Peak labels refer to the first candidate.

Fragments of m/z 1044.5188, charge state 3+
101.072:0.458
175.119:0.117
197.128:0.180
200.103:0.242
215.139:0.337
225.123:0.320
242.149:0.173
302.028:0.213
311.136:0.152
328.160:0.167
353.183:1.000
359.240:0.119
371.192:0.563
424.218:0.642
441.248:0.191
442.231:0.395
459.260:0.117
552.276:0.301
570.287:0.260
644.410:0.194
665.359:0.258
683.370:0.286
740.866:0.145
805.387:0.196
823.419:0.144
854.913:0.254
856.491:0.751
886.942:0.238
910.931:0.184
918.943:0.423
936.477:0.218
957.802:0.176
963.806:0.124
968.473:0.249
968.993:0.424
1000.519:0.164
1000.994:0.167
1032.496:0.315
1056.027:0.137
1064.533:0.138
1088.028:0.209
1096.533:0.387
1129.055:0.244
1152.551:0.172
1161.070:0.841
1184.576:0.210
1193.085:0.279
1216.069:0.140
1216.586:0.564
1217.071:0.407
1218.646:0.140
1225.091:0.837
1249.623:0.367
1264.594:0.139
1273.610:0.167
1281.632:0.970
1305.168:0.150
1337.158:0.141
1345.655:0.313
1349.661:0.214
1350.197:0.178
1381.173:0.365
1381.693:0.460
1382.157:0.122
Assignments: 175.119 [y1] | 359.240 [y3] | 644.410 [y6] | 856.491 [y8] | 1218.646 [y11] | 740.866 [y13²⁺] | 805.387 [y14²⁺] | 854.913 [y15²⁺] | 918.943 [y16²⁺] | 968.473 [y17²⁺] | 1032.496 [y18²⁺] | 1096.533 [y19²⁺] | 1161.070 [y20²⁺] | 1225.091 [y21²⁺] | 1281.632 [y22²⁺] | 1345.655 [y23²⁺] | 1381.173 [y24²⁺] | 963.806 [y25³⁺] | 371.192 [b3] | 442.231 [b4] | 570.287 [b5] | 683.370 [b6] | 886.942 [y16-CH4SO²⁺] | 936.477 [y17-CH4SO²⁺] | 1064.533 [y19-CH4SO²⁺] | 1088.028 [y19-NH3²⁺] | 1129.055 [y20-CH4SO²⁺] | 1152.551 [y20-NH3²⁺] | 1193.085 [y21-CH4SO²⁺] | 1216.069 [y21-H2O²⁺] | 1216.586 [y21-NH3²⁺] | 1249.623 [y22-CH4SO²⁺] | 1337.158 [y23-NH3²⁺] | 225.123 [b2-H2O] | 353.183 [b3-H2O] | 424.218 [b4-H2O] | 552.276 [b5-H2O] | 665.359 [b6-H2O] | 215.139 [a2] | 200.103 [int(QA)] | 242.149 [int(LQ)] | 328.160 [int(QAQ)] | 441.248 [int(LQAQ)] | 101.072 [immonium Q]
ID: ELQAQLQEQQVQVEM(ox)DM(ox)SKPDLTAALR 0.99
Calculated mass: 3130.5275 Da; Mass error: +2.3 ppm; Bonds covered: 18 of 26; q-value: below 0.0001; Protein match: Desmin (DES, P17661); Organism: Homo sapiens; Observed mass: 3130.535 Da; Stretches of unproven order: E1-L2, M15-D16, M17-K19, P20-D21, L22-A24, A25-L26

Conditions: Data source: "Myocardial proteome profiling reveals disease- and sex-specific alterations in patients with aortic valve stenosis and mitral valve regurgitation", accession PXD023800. Species of origin: Homo sapiens. The sample: run type: pooled QC; method: Q Exactive HF-X, label-free data-dependent acquisition, unfractionated. Digestion protease: trypsin. Acquired with HCD fragmentation.